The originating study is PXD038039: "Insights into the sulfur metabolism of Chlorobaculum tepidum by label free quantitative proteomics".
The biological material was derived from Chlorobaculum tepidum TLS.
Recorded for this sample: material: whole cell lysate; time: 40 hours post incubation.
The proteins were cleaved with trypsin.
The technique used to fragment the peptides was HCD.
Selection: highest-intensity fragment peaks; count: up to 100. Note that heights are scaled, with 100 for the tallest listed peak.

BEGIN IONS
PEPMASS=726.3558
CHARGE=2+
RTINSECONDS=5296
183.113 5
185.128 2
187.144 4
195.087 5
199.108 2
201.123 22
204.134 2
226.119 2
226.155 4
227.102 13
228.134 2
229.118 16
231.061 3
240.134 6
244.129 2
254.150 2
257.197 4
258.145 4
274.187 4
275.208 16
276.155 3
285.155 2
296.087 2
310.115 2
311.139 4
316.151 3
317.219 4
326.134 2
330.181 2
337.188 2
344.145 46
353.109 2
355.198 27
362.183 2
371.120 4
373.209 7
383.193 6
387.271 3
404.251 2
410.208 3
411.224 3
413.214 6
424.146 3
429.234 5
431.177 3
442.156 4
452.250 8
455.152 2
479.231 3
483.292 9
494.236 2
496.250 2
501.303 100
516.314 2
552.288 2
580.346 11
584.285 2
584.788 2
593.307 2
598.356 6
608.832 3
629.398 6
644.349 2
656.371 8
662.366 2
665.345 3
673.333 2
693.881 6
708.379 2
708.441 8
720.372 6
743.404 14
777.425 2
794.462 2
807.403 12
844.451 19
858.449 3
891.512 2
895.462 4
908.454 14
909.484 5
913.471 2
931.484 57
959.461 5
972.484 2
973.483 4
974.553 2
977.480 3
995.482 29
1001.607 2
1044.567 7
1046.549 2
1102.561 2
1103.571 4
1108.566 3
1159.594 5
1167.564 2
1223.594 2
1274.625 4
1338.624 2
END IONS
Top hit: LDDISTSGM[Oxidation]ELVR [99%]
Modified residues: oxidation on M9 | Elemental formula: C59H102N16O24S | Theoretical neutral mass: 1450.6974 Da | Matched intensity: 42% | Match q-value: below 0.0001 | Source protein: Probable transaldolase (tal, Q8KGF8) | Measured neutral mass: 1450.697 Da
Peak assignments:
- 201.123: a2
- 229.118: b2
- 274.187: y2
- 316.151: a3
- 326.134: b3-H2O
- 344.145: b3
- 387.271: y3
- 431.177: internal DDIS
- 516.314: y4
- 656.371: y6-CH4SO
- 720.372: y6
- 743.404: y7-CH4SO
- 807.403: y7
- 844.451: y8-CH4SO
- 908.454: y8
- 931.484: y9-CH4SO
- 977.480: y9-H2O
- 995.482: y9
- 1044.567: y10-CH4SO
- 1108.566: y10
- 1159.594: y11-CH4SO
- 1223.594: y11
- 1274.625: y12-CH4SO
- 1338.624: y12